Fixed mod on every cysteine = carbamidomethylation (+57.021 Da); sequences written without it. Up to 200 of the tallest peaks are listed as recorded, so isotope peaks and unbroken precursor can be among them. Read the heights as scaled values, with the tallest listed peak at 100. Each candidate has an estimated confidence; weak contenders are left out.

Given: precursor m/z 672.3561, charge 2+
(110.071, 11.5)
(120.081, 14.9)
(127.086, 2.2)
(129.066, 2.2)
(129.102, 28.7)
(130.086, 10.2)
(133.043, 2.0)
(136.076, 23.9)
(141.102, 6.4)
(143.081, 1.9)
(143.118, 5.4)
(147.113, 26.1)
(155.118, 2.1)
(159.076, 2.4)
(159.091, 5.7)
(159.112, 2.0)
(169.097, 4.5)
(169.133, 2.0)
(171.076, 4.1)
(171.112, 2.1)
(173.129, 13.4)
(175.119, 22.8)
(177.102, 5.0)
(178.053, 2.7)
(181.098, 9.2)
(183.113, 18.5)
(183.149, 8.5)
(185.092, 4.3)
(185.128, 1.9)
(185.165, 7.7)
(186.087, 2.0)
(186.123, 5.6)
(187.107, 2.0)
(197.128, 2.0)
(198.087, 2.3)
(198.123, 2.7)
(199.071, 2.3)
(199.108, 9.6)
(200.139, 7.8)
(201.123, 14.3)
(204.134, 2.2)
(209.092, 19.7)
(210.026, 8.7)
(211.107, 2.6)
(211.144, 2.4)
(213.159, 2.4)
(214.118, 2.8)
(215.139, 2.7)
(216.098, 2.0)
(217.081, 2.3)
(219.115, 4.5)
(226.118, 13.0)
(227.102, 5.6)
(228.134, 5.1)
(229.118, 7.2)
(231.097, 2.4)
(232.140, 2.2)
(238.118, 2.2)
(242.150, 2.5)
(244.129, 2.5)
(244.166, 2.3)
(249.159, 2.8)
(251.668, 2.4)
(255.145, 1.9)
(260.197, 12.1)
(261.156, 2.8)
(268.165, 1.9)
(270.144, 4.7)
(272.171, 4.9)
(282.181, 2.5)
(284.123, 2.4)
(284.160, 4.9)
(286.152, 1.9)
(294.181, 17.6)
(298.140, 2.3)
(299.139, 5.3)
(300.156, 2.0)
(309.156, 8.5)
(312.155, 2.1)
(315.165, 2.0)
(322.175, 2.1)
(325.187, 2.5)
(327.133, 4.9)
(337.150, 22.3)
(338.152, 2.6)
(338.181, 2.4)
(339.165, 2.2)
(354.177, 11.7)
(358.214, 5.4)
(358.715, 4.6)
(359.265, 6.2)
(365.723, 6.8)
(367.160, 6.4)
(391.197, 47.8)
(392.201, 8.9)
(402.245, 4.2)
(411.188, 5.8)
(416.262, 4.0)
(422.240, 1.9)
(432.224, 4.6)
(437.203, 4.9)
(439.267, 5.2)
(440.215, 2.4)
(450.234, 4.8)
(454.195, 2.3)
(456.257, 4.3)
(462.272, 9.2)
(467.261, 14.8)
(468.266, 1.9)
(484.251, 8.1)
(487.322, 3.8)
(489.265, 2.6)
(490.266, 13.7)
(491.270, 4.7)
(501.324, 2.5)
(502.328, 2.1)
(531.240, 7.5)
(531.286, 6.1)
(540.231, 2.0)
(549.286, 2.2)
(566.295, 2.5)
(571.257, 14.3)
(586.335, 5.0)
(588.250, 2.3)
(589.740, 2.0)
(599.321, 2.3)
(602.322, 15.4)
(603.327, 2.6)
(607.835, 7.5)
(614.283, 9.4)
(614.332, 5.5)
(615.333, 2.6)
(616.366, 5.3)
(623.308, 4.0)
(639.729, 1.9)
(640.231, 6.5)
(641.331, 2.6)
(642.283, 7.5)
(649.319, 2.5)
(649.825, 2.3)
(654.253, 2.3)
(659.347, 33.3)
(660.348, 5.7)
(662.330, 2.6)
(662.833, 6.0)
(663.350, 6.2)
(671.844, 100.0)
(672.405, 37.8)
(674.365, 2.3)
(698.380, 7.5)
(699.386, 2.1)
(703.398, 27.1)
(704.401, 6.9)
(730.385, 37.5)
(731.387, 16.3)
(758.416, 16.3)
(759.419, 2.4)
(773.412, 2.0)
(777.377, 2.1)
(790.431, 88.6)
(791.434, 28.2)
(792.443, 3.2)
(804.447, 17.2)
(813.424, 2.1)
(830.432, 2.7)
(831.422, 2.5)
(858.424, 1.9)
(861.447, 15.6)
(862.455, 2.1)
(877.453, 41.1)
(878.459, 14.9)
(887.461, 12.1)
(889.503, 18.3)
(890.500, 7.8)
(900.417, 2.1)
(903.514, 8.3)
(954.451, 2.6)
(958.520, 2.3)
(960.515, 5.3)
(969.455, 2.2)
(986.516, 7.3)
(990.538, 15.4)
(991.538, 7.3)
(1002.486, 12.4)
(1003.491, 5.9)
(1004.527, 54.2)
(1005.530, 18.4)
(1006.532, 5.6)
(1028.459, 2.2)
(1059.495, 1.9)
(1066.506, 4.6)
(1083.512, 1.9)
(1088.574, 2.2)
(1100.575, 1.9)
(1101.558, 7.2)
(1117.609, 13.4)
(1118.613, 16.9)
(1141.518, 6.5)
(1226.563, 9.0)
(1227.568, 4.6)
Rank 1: EPIS(fo)VSSEQVLK - 90%
PTMs: formylation on S4; Calculated monoisotopic mass: 1342.6980 Da; Mass error: -0.3 ppm; Share of listed intensity explained: 28%; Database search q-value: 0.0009; Protein: Carbonic anhydrase 2 (CA2, P00918); Location: 213-224; Protein's organism: Homo sapiens; Observed mass: 1342.698 Da
Annotated peaks: y1-H2O (129.102), y1-NH3 (130.086), y1 (147.113), a2 (199.108), b2-H2O (209.092), b2 (227.102), y2 (260.197), b3-H2O (322.175), y3 (359.265), b4-H2O (437.203), y4 (487.322), y11-NH3++ (599.321), y11++ (607.835), y5 (616.366), b6-H2O (623.308), precursor-H2O++ (663.350), y6 (703.398), y6 13C (704.401), y7 (790.431), y7 13C (791.434), y7 13C2 (792.443), y8 (889.503), y8 13C (890.500), y9-H2O (986.516), y9 (1004.527), y9 13C (1005.530), y9 13C2 (1006.532), b10-H2O (1066.506), y10-NH3 (1100.575), y10 (1117.609), y10 13C (1118.613)

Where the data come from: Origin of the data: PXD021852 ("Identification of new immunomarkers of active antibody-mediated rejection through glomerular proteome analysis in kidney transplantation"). The origin of the sample is Homo sapiens. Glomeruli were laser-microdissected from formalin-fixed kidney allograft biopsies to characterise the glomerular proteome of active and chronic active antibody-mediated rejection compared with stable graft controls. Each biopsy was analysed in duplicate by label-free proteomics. Sample details: material: laser-microdissected glomeruli from FFPE kidney allograft biopsy. The peptides come from proteins digested with trypsin. Instrument for these spectra: Orbitrap Fusion Lumos.